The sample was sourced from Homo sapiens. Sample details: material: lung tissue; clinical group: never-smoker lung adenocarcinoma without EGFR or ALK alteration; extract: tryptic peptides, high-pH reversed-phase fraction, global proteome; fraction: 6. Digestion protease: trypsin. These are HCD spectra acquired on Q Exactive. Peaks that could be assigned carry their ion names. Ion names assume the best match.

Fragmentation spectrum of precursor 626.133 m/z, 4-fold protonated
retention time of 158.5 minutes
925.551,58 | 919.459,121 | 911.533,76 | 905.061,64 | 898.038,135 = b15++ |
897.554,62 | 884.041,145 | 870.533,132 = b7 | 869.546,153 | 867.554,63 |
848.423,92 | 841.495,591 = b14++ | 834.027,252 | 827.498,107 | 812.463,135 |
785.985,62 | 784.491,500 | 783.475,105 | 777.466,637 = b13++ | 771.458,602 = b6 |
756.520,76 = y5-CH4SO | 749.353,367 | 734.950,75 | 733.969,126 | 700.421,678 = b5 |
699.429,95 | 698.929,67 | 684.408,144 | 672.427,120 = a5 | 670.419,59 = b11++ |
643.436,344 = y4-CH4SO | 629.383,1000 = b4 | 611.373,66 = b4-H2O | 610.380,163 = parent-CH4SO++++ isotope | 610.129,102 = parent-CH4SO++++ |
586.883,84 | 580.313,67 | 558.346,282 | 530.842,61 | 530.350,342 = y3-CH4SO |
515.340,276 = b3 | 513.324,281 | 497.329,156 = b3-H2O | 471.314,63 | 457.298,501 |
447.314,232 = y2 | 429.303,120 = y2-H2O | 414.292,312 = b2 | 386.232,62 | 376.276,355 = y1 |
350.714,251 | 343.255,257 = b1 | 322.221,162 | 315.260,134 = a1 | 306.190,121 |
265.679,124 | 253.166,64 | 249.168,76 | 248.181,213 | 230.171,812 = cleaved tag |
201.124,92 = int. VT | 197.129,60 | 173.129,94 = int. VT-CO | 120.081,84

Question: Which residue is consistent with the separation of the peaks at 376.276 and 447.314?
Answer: A residue mass of 71.037, that of alanine (A), matches the observed gap of 71.038.

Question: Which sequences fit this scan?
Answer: (tmt)-LATNAAVTVLRVDQIIM(ox)AK(tmt) - 90%

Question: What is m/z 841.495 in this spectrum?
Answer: The signal at m/z 841.495 is annotated b14++: the first 14 residues (LATNAAVTVLRVDQ), charge 2+.